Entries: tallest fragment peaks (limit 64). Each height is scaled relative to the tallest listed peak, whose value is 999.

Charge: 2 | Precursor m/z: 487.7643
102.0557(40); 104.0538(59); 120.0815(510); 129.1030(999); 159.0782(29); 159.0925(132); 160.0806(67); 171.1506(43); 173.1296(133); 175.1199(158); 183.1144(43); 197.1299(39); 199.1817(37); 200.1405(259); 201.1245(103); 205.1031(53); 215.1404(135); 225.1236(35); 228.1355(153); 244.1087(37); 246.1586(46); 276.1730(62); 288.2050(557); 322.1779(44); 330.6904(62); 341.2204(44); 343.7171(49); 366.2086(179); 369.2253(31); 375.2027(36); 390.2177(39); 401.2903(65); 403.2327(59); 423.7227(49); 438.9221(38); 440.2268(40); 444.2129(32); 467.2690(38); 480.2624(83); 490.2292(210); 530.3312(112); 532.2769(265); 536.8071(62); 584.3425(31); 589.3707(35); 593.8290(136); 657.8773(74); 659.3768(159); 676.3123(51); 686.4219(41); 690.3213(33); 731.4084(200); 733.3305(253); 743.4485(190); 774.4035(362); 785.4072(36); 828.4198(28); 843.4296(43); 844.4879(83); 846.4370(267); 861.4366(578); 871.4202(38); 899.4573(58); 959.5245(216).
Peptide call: LSDEELLR
P(correct): 0.99
Modified residues: none; Theoretical neutral mass: 973.5080 Da; Share of listed intensity explained: 29%; Observed mass: 973.514 Da; Residues the ladder does not order: none
Fragment matches:
175.1199 → y1
288.2050 → y2
401.2903 → y3
530.3312 → y4
659.3768 → y5
774.4035 → y6
861.4366 → y7
201.1245 → b2
843.4296 → y7-H2O
183.1144 → b2-H2O
173.1296 → a2
102.0557 → Imm-E
Looks chimeric with: FKNLLDAKEDLR, charge 3, m/z 487.94; its peaks: b2 276.1730, b3 390.2177, y3 403.2327, y4 532.2769, b6 731.4084, y7 846.4370, y8 959.5245

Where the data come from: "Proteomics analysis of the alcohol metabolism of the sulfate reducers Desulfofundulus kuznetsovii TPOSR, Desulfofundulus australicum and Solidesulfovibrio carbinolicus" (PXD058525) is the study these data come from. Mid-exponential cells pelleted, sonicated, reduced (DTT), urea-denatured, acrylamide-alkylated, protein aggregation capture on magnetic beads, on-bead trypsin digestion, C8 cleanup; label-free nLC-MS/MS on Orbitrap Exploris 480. The proteins had been digested by trypsin. Acquisition: HCD on Orbitrap Exploris 480.